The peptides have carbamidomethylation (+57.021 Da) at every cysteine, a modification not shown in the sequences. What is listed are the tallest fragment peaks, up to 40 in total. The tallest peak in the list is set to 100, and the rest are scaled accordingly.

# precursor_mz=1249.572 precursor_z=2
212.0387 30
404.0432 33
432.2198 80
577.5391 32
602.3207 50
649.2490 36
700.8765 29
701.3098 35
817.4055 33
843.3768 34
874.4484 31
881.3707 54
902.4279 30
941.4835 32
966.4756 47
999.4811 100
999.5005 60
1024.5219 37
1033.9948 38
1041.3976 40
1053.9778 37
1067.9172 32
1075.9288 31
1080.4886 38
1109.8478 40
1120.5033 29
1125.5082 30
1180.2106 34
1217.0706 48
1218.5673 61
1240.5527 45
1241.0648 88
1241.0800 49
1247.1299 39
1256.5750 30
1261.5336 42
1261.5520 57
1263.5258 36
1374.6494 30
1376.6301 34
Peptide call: EQQNAFYEILN(+0.98)M(+15.99)PNLNEEQR via the M+1 peak (long shot)
Neutral mass: 2497.129 Da (M+1 peak)
Explained peaks:
212.0387 30 (unknown)
404.0432 33 (unknown)
432.2198 80 (y3)
577.5391 32 (unknown)
602.3207 50 (unknown)
649.2490 36 (unknown)
700.8765 29 (unknown)
701.3098 35 (unknown)
817.4055 33 (unknown)
843.3768 34 (unknown)
874.4484 31 (unknown)
881.3707 54 (b7)
902.4279 30 (y7)
941.4835 32 (unknown)
966.4756 47 (unknown)
999.4811 100 (y8)
999.5005 60 (unknown)
1024.5219 37 (unknown)
1033.9948 38 (unknown)
1041.3976 40 (unknown)
1053.9778 37 (unknown)
1067.9172 32 (unknown)
1075.9288 31 (unknown)
1080.4886 38 (unknown)
1109.8478 40 (unknown)
1120.5033 29 (y18^2+)
1125.5082 30 (unknown)
1180.2106 34 (unknown)
1217.0706 48 (precursor-CH4SO^2+)
1218.5673 61 (b10-H2O)
1240.5527 45 (precursor-NH3^2+)
1241.0648 88 (precursor-NH3^2+ iso1)
1241.0800 49 (unknown)
1247.1299 39 (unknown)
1256.5750 30 (unknown)
1261.5336 42 (unknown)
1261.5520 57 (y10)
1263.5258 36 (unknown)
1374.6494 30 (y11)
1376.6301 34 (unknown)

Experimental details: Origin (species): Candidatus Lokiarchaeum ossiferum. Sample details: material: formaldehyde-crosslinked cell lysate; treatment: IgG beads (control); extract: immunoprecipitation, on-bead digest. Digest: trypsin. What were the spectra measured on? timsTOF HT.